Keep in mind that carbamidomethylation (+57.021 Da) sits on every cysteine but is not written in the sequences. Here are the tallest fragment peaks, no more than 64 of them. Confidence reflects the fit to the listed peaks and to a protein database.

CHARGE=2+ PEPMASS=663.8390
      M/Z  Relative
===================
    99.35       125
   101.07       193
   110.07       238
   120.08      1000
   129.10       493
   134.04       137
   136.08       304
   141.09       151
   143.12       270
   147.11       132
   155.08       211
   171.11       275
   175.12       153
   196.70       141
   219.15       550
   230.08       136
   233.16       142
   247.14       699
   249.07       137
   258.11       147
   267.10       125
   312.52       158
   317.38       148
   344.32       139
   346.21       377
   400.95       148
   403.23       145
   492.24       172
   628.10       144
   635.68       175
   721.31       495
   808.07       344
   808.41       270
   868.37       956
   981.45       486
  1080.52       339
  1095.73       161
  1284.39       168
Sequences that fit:
1. VFVIFGGDTSER [near certain]
Modifications: none; Elemental formula: C60H91N15O19; Error: +1.4 ppm; Matched intensity: 51%; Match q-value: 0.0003; Neutral mass: 1325.663 Da; Residues whose order the peaks leave open: V1-F2, G6-D8, T9-E11
Fragment annotation: imm F = 120.08, y1 = 175.12, a2 = 219.15, GGD internal = 230.08, b2 = 247.14, b3 = 346.21, y4 = 492.24, y7 = 721.31, y8 = 868.37, y9 = 981.45, y10 = 1080.52

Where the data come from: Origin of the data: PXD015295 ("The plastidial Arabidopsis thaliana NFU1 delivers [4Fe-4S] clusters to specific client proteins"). Sampled organism(s): Arabidopsis thaliana. Recorded for this sample: material: seedlings; time: 14 days; extract: anti-GFP co-immunoprecipitate. Digestion: trypsin. Which instrument? Q Exactive. Note that fragments of known charge are reported as if singly charged.